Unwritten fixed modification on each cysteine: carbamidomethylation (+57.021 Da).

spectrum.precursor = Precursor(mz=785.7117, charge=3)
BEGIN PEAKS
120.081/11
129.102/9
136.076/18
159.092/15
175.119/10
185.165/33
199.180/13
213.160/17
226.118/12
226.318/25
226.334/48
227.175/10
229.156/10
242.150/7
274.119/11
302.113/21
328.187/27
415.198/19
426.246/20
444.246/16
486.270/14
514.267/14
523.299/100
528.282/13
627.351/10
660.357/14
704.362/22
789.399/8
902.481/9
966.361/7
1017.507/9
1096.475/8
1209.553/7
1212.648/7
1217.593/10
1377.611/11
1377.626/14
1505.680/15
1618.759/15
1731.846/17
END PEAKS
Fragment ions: y4 444.246, y6 +PY 704.362, y1-18 129.102, imm. F 120.081, imm. Y 136.076
Proposed peptides: {"GPFELEAFYSDPQAVPYPEAK": "about even"}
Precursor neutral mass: 2354.113 Da

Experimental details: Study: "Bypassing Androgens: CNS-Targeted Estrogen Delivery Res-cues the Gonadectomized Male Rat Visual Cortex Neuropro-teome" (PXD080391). Sampled organism(s): Rattus norvegicus. The study asks how androgen deprivation by orchiectomy changes the visual cortex proteome of male Brown Norway rats. It also tests whether brain-targeted estradiol delivery from DHED prodrug eye drops reverses these changes. The discovery comparison is intact (naive) versus orchiectomized rats, n=5 each; a second set compares orchiectomized rats given DHED or vehicle eye drops for 21 days. Enzyme: trypsin. The mass spectrometer used for acquisition was Orbitrap Exploris 480.